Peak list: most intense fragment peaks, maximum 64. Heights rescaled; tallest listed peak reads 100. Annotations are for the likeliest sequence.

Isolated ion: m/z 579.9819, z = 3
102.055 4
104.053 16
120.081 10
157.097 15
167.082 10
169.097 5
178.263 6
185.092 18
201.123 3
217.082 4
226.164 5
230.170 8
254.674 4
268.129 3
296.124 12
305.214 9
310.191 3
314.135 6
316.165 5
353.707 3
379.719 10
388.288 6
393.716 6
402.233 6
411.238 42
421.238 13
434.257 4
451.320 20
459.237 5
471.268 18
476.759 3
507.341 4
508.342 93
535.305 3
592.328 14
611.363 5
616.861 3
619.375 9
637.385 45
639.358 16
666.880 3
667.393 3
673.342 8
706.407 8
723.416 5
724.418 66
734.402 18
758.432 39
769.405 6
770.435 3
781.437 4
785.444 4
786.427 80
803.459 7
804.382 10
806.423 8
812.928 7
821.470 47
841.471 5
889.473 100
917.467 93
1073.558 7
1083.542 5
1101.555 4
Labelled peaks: [(451.32, "y1 +K[TMTpro]"), (226.16, "y1++"), (508.34, "y2 +G"), (254.67, "y2++"), (637.39, "y3 +E"), (724.42, "y4 +S"), (821.47, "y5 +P"), (411.24, "y5++"), (476.76, "y6++ +M"), (769.41, "y11++"), (812.93, "y12++ +S"), (201.12, "b2 +IS"), (471.27, "b4 +NR"), (639.36, "b6 +PA"), (786.43, "b7 +F"), (393.72, "b7++"), (917.47, "b8 +M"), (459.24, "b8++"), (1101.56, "b10 +PS"), (619.38, "y3-H2O"), (310.19, "y3-H2O++"), (706.41, "y4-H2O"), (353.71, "y4-H2O++"), (803.46, "y5-H2O"), (402.23, "y5-H2O++"), (1083.54, "b10-H2O"), (611.36, "a6"), (758.43, "a7"), (889.47, "a8"), (1073.56, "a10"), (157.10, "int PS-CO"), (167.08, "int PS-H2O"), (169.10, "int PA"), (185.09, "int PS"), (217.08, "int SE"), (296.12, "int PSE-H2O"), (314.14, "int PSE"), (316.17, "int PAF"), (102.06, "Imm-E"), (104.05, "Imm-M"), (120.08, "Imm-F"), (305.21, "whole tag")]
Peptide matches:
- ISNRPAFMPSEGK[TMTpro], probability 99%
Chemical formula: C70[13C]7H125N19[15N]2O22S | Calculated monoisotopic mass: 1736.9204 Da | Intensity explained: 86% | Protein's organism: Mus musculus | Neutral mass: 1736.924 Da | Stretches of unproven order: N3-R4, P5-A6

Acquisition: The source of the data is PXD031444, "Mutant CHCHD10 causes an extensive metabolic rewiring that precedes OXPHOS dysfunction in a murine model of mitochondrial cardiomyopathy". The specimen is from Mus musculus. Sample conditions: material: heart. The digestion used trypsin. Fragmentation: HCD; instrument: Orbitrap Fusion Lumos.